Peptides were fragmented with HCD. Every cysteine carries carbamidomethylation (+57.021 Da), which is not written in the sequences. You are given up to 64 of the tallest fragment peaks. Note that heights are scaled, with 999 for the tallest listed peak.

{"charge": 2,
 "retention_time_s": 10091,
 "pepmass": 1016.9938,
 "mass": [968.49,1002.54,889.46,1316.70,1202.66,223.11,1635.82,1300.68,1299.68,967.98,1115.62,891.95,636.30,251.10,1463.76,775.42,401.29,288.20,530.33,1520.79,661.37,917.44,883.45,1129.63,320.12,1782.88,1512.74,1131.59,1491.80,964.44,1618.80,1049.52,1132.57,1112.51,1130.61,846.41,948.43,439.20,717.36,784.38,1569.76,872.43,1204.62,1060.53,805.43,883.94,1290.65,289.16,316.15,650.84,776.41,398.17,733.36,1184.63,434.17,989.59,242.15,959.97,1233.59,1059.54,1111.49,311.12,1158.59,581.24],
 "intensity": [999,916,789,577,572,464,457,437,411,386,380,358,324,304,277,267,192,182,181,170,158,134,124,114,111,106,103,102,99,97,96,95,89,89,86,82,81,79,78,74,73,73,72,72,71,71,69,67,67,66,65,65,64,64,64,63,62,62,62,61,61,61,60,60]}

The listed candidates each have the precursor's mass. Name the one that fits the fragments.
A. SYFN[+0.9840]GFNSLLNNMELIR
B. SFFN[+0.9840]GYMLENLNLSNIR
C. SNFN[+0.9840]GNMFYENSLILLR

The peptide is SYFN[+0.9840]GFNSLLNNMELIR (A).

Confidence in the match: high
Ion assignments: {"y2 +IR": 288.20, "y3 +L": 401.29, "y4 +E": 530.33, "y5 +M": 661.37, "y6 +N": 775.42, "y7 +N": 889.46, "y8 +L": 1002.54, "y9 +L": 1115.62, "y10 +S": 1202.66, "y11 +N": 1316.70, "y12 +F": 1463.76, "y13 +G": 1520.79, "y14 +N[+0.9840]": 1635.82, "y15 +F": 1782.88, "y15²⁺": 891.95, "b2 +SY": 251.10, "b3 +F": 398.17, "y7-NH3": 872.43, "y10-H2O": 1184.63, "y11-NH3": 1299.68, "y14-NH3": 1618.80, "a2": 223.11, "FN[+0.9840]G internal": 320.12, "N[+0.9840]GFN internal": 434.17, "y11-NH3 M+1": 1300.68}